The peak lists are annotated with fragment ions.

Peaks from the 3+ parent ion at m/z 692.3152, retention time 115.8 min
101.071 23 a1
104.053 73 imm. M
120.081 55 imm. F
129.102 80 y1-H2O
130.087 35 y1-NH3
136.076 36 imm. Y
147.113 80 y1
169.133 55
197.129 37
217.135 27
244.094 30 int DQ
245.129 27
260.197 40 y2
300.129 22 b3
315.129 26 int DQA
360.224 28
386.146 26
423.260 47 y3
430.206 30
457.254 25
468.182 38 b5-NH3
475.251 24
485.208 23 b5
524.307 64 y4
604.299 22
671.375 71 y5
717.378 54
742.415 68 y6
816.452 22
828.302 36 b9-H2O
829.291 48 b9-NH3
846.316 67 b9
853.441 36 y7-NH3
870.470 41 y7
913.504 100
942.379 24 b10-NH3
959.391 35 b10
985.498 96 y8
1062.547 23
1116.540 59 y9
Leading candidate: QGNQGC[Carbamidomethyl]SGGLMDQAFTYIK
Assignment confidence: 99%
PTMs: carbamidomethylation on C6
Chemical formula: C87H135N25O30S2
Precursor error: -0.5 ppm
Explained intensity: 72%
Measured neutral mass: 2073.924 Da
Order not shown by the fragments: Q1-N3, Q4-G5, C6-G9

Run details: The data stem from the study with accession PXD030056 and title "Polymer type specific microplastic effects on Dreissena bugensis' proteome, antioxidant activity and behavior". Taxon: Dreissena rostriformis bugensis. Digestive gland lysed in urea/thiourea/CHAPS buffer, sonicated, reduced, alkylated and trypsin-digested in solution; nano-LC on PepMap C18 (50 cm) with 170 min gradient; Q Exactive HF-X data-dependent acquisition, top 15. Sample conditions: material: digestive gland. Proteins were proteolysed with trypsin. Instrument: Q Exactive HF-X.